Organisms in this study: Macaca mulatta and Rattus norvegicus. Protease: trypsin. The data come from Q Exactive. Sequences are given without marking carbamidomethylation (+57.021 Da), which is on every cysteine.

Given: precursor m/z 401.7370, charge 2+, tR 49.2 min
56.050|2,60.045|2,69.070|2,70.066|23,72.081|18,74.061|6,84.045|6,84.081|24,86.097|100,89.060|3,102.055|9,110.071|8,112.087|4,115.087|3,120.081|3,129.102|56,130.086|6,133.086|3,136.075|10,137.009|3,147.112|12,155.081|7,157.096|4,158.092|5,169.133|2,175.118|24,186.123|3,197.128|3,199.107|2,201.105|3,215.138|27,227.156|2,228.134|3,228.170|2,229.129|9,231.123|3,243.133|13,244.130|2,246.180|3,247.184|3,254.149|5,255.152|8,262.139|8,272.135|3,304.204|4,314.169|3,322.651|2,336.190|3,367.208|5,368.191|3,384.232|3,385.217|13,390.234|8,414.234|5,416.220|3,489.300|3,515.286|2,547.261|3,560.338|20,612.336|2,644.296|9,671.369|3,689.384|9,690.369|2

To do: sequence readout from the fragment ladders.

The neutral mass of the precursor (m/z 401.7370, 2+) is 801.459 Da.

y ladder, read from the C-terminal end, beginning with water plus a proton (19.018):
y1 147.112: +128.094 = K
y3 390.234: +243.122 = a gap (could be D + K, or R + S, in either order)
y4 489.300: +99.066 = V
y5 560.338: +71.038 = A
y6 689.384: +129.046 = E
Last y ion to whole peptide (MH+): 113.08 = L/I

b ions read from the N-terminal end; the starting point is a proton (1.007):
b2 243.133: +242.126 = a gap (could be E + L/I, or K + N, in either order)
b3 314.169: +71.036 = A

Together the steps give LEAV[243.122 Da]K, with each open stretch written as its mass. L = Leu or Ile.

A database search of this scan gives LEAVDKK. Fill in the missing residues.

243.122 Da is DK, whose residues add up to 243.122.
Its calculated mass is 801.460 Da, and the precursor gives 801.459.

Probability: 0.85
Competing matches: LEAVKDK (0.05)
Ions assigned for the first candidate:
* 147.112 = y1
* 390.234 = y3
* 489.300 = y4
* 560.338 = y5
* 689.384 = y6
* 243.133 = b2
* 314.169 = b3
* 129.102 = y1-H2O
* 130.086 = y1-NH3
* 671.369 = y6-H2O
* 336.190 = y6-H2O++
* 215.138 = a2
* 244.130 = internal DK
* 414.234 = internal AVDK
* 72.081 = immonium V
* 84.045 = immonium E-H2O
* 84.081 = immonium K-NH3
* 86.097 = immonium L/I
* 102.055 = immonium E